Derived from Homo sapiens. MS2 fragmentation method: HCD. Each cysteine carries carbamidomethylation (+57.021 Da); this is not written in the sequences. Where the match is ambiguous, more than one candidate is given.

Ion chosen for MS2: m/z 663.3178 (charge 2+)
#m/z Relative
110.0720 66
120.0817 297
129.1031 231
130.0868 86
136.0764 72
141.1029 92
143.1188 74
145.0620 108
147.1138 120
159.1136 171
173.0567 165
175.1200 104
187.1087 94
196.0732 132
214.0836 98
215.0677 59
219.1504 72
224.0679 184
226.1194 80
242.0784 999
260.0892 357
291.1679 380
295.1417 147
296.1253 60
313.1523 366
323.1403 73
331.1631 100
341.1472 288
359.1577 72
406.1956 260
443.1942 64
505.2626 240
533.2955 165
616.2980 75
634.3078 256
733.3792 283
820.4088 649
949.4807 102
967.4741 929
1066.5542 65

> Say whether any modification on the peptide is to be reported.
Yes, specifically deamidation on N1.

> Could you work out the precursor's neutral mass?
The m/z less the proton mass (1.00728), all multiplied by 2, is 1324.621 Da.

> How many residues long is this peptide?
Peptide length = 13 residues.

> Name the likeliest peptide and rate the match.
N(deam)GSVFSVEVDGSK
ID confidence: 99%

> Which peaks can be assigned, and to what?
242.0784: b3-H2O | 967.4741: y9 | 820.4088: y8 | 291.1679: y3 | 260.0892: b3 | 120.0817: F immonium | 341.1472: b4-H2O | 733.3792: y7 | 406.1956: y4 | 634.3078: y6 | 505.2626: y5 | 129.1031: y1-H2O | 159.1136: int(SV-CO) | 173.0567: b2 | 147.1138: y1 | 145.0620: a2 | 331.1631: a4 | 187.1087: int(SV) | 130.0868: y1-NH3 | 616.2980: y6-H2O | 359.1577: b4 | 1066.5542: y10

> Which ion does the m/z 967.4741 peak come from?
The ion observed at m/z 967.4741 is y9. It represents the last 9 residues (FSVEVDGSK), charge 1+.